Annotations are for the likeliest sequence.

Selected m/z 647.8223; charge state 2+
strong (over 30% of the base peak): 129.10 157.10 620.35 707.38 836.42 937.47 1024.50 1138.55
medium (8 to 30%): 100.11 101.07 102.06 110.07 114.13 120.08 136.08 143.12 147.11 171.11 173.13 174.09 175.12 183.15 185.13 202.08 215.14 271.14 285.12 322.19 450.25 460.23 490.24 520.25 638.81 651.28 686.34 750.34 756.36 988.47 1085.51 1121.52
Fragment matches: 175.12 y1 +R | 322.19 y2 +F | 450.25 y3 +Q | 620.35 y5 +GL | 707.38 y6 +S | 836.42 y7 +E | 937.47 y8 +T | 1024.50 y9 +S | 1138.55 y10 +N | 157.10 b2 +GV | 271.14 b3 +N | 460.23 y8-H2O++ | 1121.52 y10-NH3 | 129.10 a2 | 638.81 prec-H2O++ | 143.12 GL-CO internal | 171.11 GL internal | 174.09 NS-CO internal | 202.08 NS internal | 101.07 immonium Q | 102.06 immonium E | 120.08 immonium F
Rank 1: GVNSTESGLQFR - secure, 99%
Elemental formula: C54H87N17O20 | Theoretical neutral mass: 1293.6313 Da | Precursor mass error: -1.0 ppm | Share of listed intensity explained: 73% | Cleavages seen: 9 of 11 | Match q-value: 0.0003 | Measured neutral mass: 1293.630 Da | Order not shown by the fragments: G1-V2, G8-L9

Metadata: Digestion enzyme: trypsin. What were the spectra measured on? Q Exactive.